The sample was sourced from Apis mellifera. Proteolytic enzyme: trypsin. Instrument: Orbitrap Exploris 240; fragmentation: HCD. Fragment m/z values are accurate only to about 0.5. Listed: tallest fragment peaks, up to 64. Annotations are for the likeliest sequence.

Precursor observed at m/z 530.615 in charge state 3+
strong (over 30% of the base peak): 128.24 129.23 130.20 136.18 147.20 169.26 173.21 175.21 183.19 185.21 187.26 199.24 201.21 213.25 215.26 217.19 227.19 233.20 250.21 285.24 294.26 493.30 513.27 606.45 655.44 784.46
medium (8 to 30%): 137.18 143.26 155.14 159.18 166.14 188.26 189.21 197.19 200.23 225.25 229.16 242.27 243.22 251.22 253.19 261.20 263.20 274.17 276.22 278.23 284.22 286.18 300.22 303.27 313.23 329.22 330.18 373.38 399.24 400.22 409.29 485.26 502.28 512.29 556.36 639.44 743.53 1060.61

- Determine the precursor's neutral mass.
  With 1.00728 as the proton mass, (m/z − 1.00728) × 3 = 1588.823 Da.

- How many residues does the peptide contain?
  Length: 14 residues.

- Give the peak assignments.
  - y1-H2O, 129.23
- imm(Y), 136.18
- y1, 147.20
- a2, 173.21
- b2-H2O, 183.19
- b2, 201.21
- y2-H2O, 276.22
- y2, 294.26
- y4, 493.30
- y8 2+ or a5, 502.28
- b5-H2O, 512.29
- y5, 606.45
- y6, 743.53
- y9, 1060.61

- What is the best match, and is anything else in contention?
  VTLSEGPYHIAQFK
P(correct): 99%